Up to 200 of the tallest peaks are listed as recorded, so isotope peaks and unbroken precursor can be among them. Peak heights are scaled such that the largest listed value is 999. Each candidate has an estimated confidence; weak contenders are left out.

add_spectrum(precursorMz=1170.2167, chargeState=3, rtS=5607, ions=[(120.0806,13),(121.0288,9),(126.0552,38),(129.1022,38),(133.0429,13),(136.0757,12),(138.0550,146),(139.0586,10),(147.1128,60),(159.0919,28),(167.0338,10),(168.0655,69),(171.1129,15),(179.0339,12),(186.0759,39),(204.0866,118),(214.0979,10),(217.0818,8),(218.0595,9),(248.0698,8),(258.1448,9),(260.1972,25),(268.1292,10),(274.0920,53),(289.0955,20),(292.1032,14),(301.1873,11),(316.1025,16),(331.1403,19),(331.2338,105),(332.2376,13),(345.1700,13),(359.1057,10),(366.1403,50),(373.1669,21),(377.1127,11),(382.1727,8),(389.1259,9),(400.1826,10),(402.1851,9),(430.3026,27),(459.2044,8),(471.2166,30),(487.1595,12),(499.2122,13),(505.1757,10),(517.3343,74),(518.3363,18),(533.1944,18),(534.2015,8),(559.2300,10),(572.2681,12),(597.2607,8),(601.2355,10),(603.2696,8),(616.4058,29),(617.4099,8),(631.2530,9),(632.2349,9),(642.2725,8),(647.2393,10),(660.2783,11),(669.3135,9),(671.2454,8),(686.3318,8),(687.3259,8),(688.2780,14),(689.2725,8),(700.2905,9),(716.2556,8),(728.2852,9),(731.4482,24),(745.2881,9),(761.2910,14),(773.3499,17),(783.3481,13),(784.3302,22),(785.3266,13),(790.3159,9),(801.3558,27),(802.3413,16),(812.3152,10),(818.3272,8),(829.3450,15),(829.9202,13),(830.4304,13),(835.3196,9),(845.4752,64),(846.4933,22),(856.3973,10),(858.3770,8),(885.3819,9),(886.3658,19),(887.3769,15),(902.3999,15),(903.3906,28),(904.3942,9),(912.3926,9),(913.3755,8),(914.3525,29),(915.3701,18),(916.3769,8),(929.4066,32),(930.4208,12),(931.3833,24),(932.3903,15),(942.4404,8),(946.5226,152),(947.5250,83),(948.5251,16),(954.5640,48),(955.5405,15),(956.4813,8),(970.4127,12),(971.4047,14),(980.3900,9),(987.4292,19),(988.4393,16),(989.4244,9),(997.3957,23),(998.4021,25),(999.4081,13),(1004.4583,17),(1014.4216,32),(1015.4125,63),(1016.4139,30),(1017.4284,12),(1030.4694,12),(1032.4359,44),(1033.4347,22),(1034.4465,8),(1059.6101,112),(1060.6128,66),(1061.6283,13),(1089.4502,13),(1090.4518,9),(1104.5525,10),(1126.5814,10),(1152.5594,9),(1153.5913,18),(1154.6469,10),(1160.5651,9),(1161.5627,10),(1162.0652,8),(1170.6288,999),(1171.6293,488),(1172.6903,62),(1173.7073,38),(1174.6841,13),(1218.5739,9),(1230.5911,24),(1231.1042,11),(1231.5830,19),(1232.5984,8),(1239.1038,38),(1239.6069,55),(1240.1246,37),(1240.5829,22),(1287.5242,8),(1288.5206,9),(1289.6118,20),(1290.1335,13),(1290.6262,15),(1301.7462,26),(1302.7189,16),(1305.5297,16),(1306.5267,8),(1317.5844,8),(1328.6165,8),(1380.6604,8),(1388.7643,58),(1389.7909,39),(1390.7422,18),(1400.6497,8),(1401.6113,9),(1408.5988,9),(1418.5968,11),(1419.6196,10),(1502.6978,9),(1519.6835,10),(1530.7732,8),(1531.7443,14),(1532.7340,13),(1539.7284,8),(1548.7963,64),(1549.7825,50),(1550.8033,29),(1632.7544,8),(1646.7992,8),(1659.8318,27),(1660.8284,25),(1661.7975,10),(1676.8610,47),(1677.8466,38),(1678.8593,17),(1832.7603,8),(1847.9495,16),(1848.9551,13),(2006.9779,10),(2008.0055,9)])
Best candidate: WWC(cam)NNGLTPTSNAC(cam)GIQC(cam)SELLTNDVSVAIK
Confidence: 99%
PTMs: carbamidomethylation on C3, carbamidomethylation on C14 and carbamidomethylation on C18
Calculated mass: 3507.6221 Da
Mass error: +1.8 ppm
Backbone bonds with an ion: 20 of 30
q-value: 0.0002
Observed mass: 3507.628 Da
Residues whose order the peaks leave open: G6-L7, P9-A13, C14-I16, S19-E20, N24-D25
Annotation:
946.5226 → y9
1059.6101 → y10
331.2338 → y3
947.5250 → y9 isotope
517.3343 → y5
1060.6128 → y10 isotope
1548.7963 → y14
845.4752 → y8
1015.4125 → b8-NH3
1172.6903 → y11
147.1128 → y1
1388.7643 → y13
1239.6069 → y23++ isotope
1676.8610 → y15
1032.4359 → b8
1239.1038 → y23++
129.1022 → y1-H2O
1014.4216 → b8-H2O
1016.4139 → b8-NH3 isotope
471.2166 → int(PTSNA)
616.4058 → y6
903.3906 → a7
159.0919 → imm(W)
1659.8318 → y15-NH3
430.3026 → y4
1660.8284 → y15-NH3 isotope
260.1972 → y2
1230.5911 → y23-NH3++
931.3833 → b7
1033.4347 → b8 isotope
373.1669 → b2
289.0955 → int(QC(cam))
518.3363 → y5 isotope
533.1944 → b3
948.5251 → y9 2nd isotope
932.3903 → b7 isotope
171.1129 → int(GL)
761.2910 → b5
829.9202 → y15-H2O++
332.2376 → y3 isotope
345.1700 → a2
133.0429 → imm(C(cam))
377.1127 → int(C(cam)SE)
505.1757 → int(QC(cam)SE)
647.2393 → b4
400.1826 → int(PTSN)
2006.9779 → y18
631.2530 → int(PTSNAC(cam))
904.3942 → a7 isotope
389.1259 → int(C(cam)NN)
218.0595 → int(C(cam)G)
258.1448 → int(SVA)
1530.7732 → y14-H2O
617.4099 → y6 isotope
913.3755 → b7-H2O
459.2044 → int(C(cam)GIQ)
217.0818 → int(SE)
248.0698 → int(C(cam)S)
1034.4465 → b8 2nd isotope
534.2015 → b3 isotope

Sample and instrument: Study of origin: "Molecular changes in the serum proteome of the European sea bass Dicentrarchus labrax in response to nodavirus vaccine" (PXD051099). Origin (species): Dicentrarchus labrax. Conditions of this sample: material: blood serum. The proteins underwent trypsin digestion. Spectra were acquired on Orbitrap Exploris 480.